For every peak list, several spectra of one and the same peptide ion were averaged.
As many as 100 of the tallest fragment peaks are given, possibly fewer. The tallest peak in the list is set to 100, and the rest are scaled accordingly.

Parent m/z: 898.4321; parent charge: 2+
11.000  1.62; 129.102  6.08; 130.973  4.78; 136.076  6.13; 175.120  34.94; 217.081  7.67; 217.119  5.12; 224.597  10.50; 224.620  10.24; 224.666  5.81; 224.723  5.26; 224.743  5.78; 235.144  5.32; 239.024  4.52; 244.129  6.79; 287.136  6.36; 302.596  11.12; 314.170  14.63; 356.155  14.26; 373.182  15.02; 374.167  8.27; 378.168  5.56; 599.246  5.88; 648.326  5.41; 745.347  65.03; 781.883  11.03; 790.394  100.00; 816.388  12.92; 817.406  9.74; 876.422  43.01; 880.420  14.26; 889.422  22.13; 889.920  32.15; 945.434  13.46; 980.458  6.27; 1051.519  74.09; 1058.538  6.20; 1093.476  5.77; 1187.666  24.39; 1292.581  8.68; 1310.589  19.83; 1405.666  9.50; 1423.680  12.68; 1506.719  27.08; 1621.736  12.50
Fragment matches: 136.08 (Imm-Y); 175.12 (y1); 217.08 (b2); 287.14 (y2-NH3); 356.16 (b3-NH3); 373.18 (b3); 374.17 (y3-NH3); 745.35 (b7); 781.88 (y14-NH3²⁺); 790.39 (y14²⁺); 816.39 (b8); 817.41 (y7); 889.42 (prec-H2O²⁺); 889.92 (prec-NH3²⁺); 980.46 (y8); 1051.52 (y9); 1093.48 (b10); 1292.58 (b12); 1310.59 (y12); 1405.67 (b13); 1423.68 (y13); 1621.74 (b15)
What it could be:
- TDRIGSDAYNQALSER (confidence 99%)
Chemical formula: C73H118N24O29 | Monoisotopic mass: 1794.8497 Da | Intensity explained: 67%

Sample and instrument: The sample was obtained from Escherichia coli. The experiment used HCD for fragmentation.